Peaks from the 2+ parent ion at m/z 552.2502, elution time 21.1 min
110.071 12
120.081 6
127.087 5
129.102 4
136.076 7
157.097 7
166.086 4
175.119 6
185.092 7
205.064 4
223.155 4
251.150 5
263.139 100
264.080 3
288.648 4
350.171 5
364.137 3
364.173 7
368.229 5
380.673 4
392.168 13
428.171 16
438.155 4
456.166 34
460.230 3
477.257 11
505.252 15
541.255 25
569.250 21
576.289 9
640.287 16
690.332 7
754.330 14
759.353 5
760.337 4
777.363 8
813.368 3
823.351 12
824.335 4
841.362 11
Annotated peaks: Imm-H = 110.071; Imm-F = 120.081; int. SP-CO = 157.097; y(1) = 166.086; int. SP = 185.092; b(2) = 205.064; int. HI-CO = 223.155; int. HI = 251.150; y(2) = 263.139; y(3) = 350.171; b(4)-CH4SO = 392.168; a(4) = 428.171; b(4)-H2O = 438.155; b(4) = 456.166; b(5)-CH4SO = 505.252; a(5) = 541.255; b(5) = 569.250; b(6)-CH4SO = 576.289; b(6) = 640.287; b(7)-CH4SO = 690.332; b(7) = 754.330; b(8)-CH4SO = 777.363; a(8) = 813.368; b(8)-H2O = 823.351; b(8)-NH3 = 824.335; b(8) = 841.362
Top candidate: M(ox)GNHIANSPF 99%
Molecular formula: C47H70N14O15S | Calculated mass: 1102.4866 Da | Backbone bonds with an ion: 7 of 9 | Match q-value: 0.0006

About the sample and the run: This sample is of Scylla paramamosain origin. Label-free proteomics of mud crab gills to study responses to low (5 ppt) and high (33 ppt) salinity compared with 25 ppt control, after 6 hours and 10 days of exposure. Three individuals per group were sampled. Cleavage enzyme: trypsin. Mass spectrometer Orbitrap Fusion Lumos, fragmentation HCD.